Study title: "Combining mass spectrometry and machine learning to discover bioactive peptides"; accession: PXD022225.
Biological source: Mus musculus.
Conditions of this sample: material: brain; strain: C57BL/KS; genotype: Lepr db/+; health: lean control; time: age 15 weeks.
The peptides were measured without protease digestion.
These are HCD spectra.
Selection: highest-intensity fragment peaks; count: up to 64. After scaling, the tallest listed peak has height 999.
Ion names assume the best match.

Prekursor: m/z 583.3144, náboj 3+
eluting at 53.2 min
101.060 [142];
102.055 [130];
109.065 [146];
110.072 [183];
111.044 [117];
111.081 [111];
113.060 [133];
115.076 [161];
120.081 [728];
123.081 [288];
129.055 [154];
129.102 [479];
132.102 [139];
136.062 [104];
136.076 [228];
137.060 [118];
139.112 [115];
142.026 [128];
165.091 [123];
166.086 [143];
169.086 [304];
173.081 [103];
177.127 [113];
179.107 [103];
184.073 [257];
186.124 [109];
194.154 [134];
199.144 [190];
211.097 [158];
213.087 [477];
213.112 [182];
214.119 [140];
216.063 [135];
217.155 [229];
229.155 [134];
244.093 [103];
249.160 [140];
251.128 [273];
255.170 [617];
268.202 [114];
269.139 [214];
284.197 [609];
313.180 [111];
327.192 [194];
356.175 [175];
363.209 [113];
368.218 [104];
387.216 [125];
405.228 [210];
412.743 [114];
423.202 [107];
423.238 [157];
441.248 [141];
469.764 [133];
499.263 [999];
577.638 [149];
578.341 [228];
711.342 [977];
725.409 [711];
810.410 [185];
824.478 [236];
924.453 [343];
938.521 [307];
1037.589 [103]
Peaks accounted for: 166.086 is y1 +F | 578.341 is y4 +QRK | 725.409 is y5 +F | 363.209 is y5^2 | 824.478 is y6 +V | 412.743 is y6^2 | 938.521 is y7 +N | 469.764 is y7^2 | 1037.589 is y8 +V | 499.263 is b4 | 711.342 is b6 +PD | 356.175 is b6^2 | 810.410 is b7 +V | 924.453 is b8 +N | 577.638 is precursor-17^3 | 120.081 is immonium F
Top hit: RDLNPDVNVFQRKF
Probability correct: 0.99
Theoretical neutral mass: 1746.9166 Da
Mass error: +2.8 ppm
Organism: Mus musculus
Measured neutral mass: 1746.921 Da